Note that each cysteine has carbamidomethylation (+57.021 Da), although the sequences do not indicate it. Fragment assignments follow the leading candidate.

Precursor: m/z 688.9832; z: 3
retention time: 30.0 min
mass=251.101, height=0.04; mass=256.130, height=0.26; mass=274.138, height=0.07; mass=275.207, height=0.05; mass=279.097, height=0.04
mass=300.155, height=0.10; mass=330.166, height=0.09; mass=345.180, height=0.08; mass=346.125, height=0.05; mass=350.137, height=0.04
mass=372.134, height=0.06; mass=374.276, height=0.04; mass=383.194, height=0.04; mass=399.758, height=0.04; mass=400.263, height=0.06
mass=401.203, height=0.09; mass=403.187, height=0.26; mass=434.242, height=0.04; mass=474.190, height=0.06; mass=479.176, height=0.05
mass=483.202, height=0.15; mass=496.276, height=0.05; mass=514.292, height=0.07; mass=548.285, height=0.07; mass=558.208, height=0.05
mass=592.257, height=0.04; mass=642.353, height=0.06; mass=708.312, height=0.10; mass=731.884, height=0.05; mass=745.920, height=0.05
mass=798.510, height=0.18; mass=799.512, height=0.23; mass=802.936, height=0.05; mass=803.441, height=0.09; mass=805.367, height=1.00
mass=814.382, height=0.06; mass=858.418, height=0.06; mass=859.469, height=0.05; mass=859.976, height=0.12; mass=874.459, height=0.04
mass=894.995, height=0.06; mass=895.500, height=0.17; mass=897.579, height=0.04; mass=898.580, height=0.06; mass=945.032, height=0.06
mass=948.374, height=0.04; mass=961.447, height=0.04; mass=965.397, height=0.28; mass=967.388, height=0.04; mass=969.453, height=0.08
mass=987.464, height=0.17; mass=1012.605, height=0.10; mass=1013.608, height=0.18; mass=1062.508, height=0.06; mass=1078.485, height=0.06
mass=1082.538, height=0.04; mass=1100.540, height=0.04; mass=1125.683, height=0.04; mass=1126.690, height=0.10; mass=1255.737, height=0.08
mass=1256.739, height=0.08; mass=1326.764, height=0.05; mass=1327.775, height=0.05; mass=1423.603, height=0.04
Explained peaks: 434.24: y3, 548.29: y4, 708.31: y5, 805.37: y6, 403.19: y6²⁺, 965.40: y7, 483.20: y7²⁺, 1078.49: y8, 1423.60: y11, 330.17: b3, 401.20: b4, 514.29: b5, 642.35: b6, 858.42: b8, 987.46: b9, 1100.54: b10, 948.37: y7-NH3, 474.19: y7-H2O²⁺, 383.19: b4-H2O, 496.28: b5-H2O, 969.45: b9-H2O, 1082.54: b10-H2O, 300.16: internal LDA, 346.13: internal TDE, 372.13: internal PCN
Suggested sequence: TLDALQTDELCPCNWTK 99%
PTMs: only the fixed ones
Elemental formula: C87H137N23O31S2
Precursor error: -0.7 ppm
Protein: Alkyl hydroperoxide reductase C (ahpC, Q1DC07)
Further peaks fit a co-eluting peptide: SSVALDYAEIDVPEVVVKK, charge 3, m/z 687.71; its peaks: 274.14: b3, 275.21: y2, 345.18: b4, 374.28: y3, 798.51: y7, 897.58: y8, 1012.61: y9, 1125.68: y10

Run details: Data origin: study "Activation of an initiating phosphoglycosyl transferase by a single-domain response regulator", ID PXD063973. The sample analysed here came from Myxococcus xanthus DK 1622. Recorded for this sample: strain: DK1622 background; material: cells. The proteins were cleaved with trypsin. Acquisition: HCD on Orbitrap Exploris 480.